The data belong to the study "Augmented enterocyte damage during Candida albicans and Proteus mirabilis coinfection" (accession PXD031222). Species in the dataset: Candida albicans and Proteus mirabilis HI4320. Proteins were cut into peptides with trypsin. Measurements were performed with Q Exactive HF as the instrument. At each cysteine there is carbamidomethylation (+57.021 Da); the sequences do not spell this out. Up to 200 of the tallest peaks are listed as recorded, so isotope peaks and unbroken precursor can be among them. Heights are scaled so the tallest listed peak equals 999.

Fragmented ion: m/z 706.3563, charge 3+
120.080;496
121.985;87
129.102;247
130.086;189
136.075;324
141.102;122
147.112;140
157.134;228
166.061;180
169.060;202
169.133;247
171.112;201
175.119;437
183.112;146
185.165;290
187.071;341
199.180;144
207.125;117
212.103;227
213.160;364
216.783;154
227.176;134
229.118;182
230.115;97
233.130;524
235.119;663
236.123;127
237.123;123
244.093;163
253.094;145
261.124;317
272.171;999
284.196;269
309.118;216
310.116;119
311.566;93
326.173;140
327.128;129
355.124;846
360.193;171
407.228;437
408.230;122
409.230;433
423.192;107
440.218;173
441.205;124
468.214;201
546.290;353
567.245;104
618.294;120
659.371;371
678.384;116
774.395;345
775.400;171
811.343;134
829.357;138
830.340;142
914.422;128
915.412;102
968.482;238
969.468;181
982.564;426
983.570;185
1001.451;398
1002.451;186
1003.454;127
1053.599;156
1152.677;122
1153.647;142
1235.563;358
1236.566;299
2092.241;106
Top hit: EGADLIVAIPHSGFSSEPYK (confidence 0.90)
Chemical formula: C96H145N23O31
Error: -0.3 ppm
Matched intensity: 33%
Backbone bonds with an ion: 6 of 19
Organism: Proteus mirabilis
Neutral mass: 2116.047 Da
Peak labels: b4-H2O = 355.124 | imm F = 120.080 | y3 = 407.228 | y9 = 1001.451 | y11 = 1235.563 | b2 = 187.071 | imm Y = 136.075 | y11 13C = 1236.566 | internal-IVA = 284.196 | y1-H2O = 129.102 | b2-H2O = 169.060 | b5-H2O = 468.214 | y1-NH3 = 130.086 | y9 13C = 1002.451 | internal-GAD = 244.093 | y1 = 147.112 | y8 = 914.422 | y9 13C2 = 1003.454 | y3 13C = 408.230 | y11++ = 618.294 | a3 = 230.115
Probable co-eluting peptide: M[Oxidation]IVAPVVDVLQGR (2+, m/z 706.90): y1 = 175.119 | b2 = 261.124 | b3 = 360.193 | y9 = 982.564 | b10 = 1053.599 | y11 = 1152.677